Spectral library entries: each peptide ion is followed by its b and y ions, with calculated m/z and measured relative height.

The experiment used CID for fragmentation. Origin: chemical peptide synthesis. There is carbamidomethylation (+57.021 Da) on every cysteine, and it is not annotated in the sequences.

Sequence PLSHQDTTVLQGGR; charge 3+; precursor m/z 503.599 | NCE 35
m/z 530.30 intensiteit 100 "y5"
m/z 417.22 intensiteit 81 "y4"
m/z 490.25 intensiteit 56 "b9++"
m/z 289.16 intensiteit 47 "y3"
m/z 610.82 intensiteit 37 "b11++"
m/z 546.79 intensiteit 34 "b10++"
m/z 440.71 intensiteit 24 "b8++"
m/z 629.37 intensiteit 24 "y6"
m/z 537.78 intensiteit 19 "y10++"
m/z 979.48 intensiteit 18 "b9"
m/z 390.19 intensiteit 17 "b7++"
m/z 265.66 intensiteit 16 "y5++"
m/z 339.66 intensiteit 16 "b6++"
m/z 880.42 intensiteit 15 "b8"
m/z 649.83 intensiteit 15 "y12++"
m/z 730.42 intensiteit 10 "y7"
m/z 779.37 intensiteit 7 "b7"
m/z 315.19 intensiteit 6 "y6++"
m/z 435.24 intensiteit 5 "b4"
m/z 706.37 intensiteit 4 "y13++"
m/z 831.47 intensiteit 4 "y8"
m/z 639.33 intensiteit 4 "b12++"
m/z 209.11 intensiteit 4 "y4++"
m/z 678.32 intensiteit 3 "b6"
m/z 365.71 intensiteit 3 "y7++"
m/z 1092.57 intensiteit 3 "b10"
m/z 282.15 intensiteit 3 "b5++"
m/z 175.12 intensiteit 3 "y1"
m/z 232.14 intensiteit 2 "y2"
m/z 211.14 intensiteit 2 "b2"
m/z 416.24 intensiteit 2 "y8++"
m/z 563.29 intensiteit 2 "b5"
m/z 946.50 intensiteit 2 "y9"
m/z 667.84 intensiteit 1 "b13++"
m/z 298.18 intensiteit 1 "b3"
m/z 606.31 intensiteit 1 "y11++"
m/z 473.75 intensiteit 1 "y9++"
m/z 1074.55 intensiteit 1 "y10"
m/z 218.12 intensiteit 1 "b4++"

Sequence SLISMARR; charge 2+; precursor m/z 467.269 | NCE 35
m/z 603.32 intensiteit 100 "b6"
m/z 759.42 intensiteit 67 "b7"
m/z 367.21 intensiteit 49 "y6++"
m/z 175.12 intensiteit 46 "y1"
m/z 201.12 intensiteit 45 "b2"
m/z 620.33 intensiteit 45 "y5"
m/z 733.41 intensiteit 21 "y6"
m/z 423.75 intensiteit 17 "y7++"
m/z 402.26 intensiteit 17 "y3"
m/z 401.24 intensiteit 13 "b4"
m/z 310.67 intensiteit 13 "y5++"
m/z 533.30 intensiteit 13 "y4"
m/z 314.21 intensiteit 11 "b3"
m/z 331.22 intensiteit 4 "y2"
m/z 267.15 intensiteit 4 "y4++"
m/z 380.21 intensiteit 3 "b7++"
m/z 532.28 intensiteit 2 "b5"
m/z 846.50 intensiteit 1 "y7"

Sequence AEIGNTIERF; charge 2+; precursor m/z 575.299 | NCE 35
m/z 475.26 intensiteit 100 "y8++"
m/z 836.43 intensiteit 56 "y7"
m/z 492.76 intensiteit 46 "b9++"
m/z 949.51 intensiteit 29 "y8"
m/z 451.23 intensiteit 27 "y3"
m/z 564.31 intensiteit 20 "y4"
m/z 322.19 intensiteit 17 "y2"
m/z 665.36 intensiteit 17 "y5"
m/z 779.40 intensiteit 16 "y6"
m/z 201.09 intensiteit 15 "b2"
m/z 314.17 intensiteit 11 "b3"
m/z 371.19 intensiteit 6 "b4"
m/z 828.41 intensiteit 6 "b8"
m/z 984.51 intensiteit 5 "b9"
m/z 485.24 intensiteit 5 "b5"
m/z 586.28 intensiteit 4 "b6"
m/z 699.37 intensiteit 3 "b7"
m/z 539.78 intensiteit 3 "y9++"
m/z 390.21 intensiteit 1 "y6++"
m/z 166.09 intensiteit 1 "y1"
m/z 418.72 intensiteit 1 "y7++"
m/z 1078.55 intensiteit 1 "y9"
m/z 333.18 intensiteit 1 "y5++"

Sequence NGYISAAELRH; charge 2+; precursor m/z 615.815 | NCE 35
m/z 783.41 intensiteit 100 "y7"
m/z 335.14 intensiteit 65 "b3"
m/z 896.49 intensiteit 60 "y8"
m/z 1075.55 intensiteit 45 "b10"
m/z 625.34 intensiteit 26 "y5"
m/z 696.38 intensiteit 26 "y6"
m/z 554.30 intensiteit 18 "y4"
m/z 425.26 intensiteit 17 "y3"
m/z 448.22 intensiteit 14 "b4"
m/z 530.28 intensiteit 12 "y9++"
m/z 606.29 intensiteit 10 "b6"
m/z 558.79 intensiteit 9 "y10++"
m/z 312.18 intensiteit 8 "y2"
m/z 538.28 intensiteit 5 "b10++"
m/z 535.25 intensiteit 4 "b5"
m/z 806.37 intensiteit 4 "b8"
m/z 1059.56 intensiteit 3 "y9"
m/z 392.21 intensiteit 3 "y7++"
m/z 677.33 intensiteit 3 "b7"
m/z 919.45 intensiteit 2 "b9"
m/z 313.17 intensiteit 1 "y5++"
m/z 1116.58 intensiteit 1 "y10"

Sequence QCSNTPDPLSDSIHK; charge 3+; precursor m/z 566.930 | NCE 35
m/z 448.75 intensiteit 100 "y8++"
m/z 554.79 intensiteit 59 "y10++"
m/z 605.31 intensiteit 36 "y11++"
m/z 686.35 intensiteit 34 "y6"
m/z 705.85 intensiteit 29 "y13++"
m/z 896.48 intensiteit 20 "y8"
m/z 803.30 intensiteit 19 "b7"
m/z 662.33 intensiteit 15 "y12++"
m/z 300.16 intensiteit 11 "y5++"
m/z 591.22 intensiteit 9 "b5"
m/z 599.31 intensiteit 9 "y5"
m/z 400.22 intensiteit 7 "y7++"
m/z 799.43 intensiteit 6 "y7"
m/z 484.29 intensiteit 5 "y4"
m/z 688.27 intensiteit 5 "b6"
m/z 506.26 intensiteit 5 "y9++"
m/z 343.68 intensiteit 5 "y6++"
m/z 289.10 intensiteit 5 "b2"
m/z 776.84 intensiteit 4 "b14++"
m/z 490.17 intensiteit 4 "b4"
m/z 242.65 intensiteit 3 "y4++"
m/z 284.17 intensiteit 3 "y2"
m/z 1011.51 intensiteit 2 "y9"
m/z 397.26 intensiteit 2 "y3"
m/z 1108.56 intensiteit 2 "y10"
m/z 900.35 intensiteit 1 "b8"
m/z 1013.44 intensiteit 1 "b9"
m/z 199.13 intensiteit 1 "y3++"
m/z 376.13 intensiteit 1 "b3"
m/z 1209.61 intensiteit 1 "y11"
m/z 1302.53 intensiteit 1 "b12"
m/z 1215.49 intensiteit 1 "b11"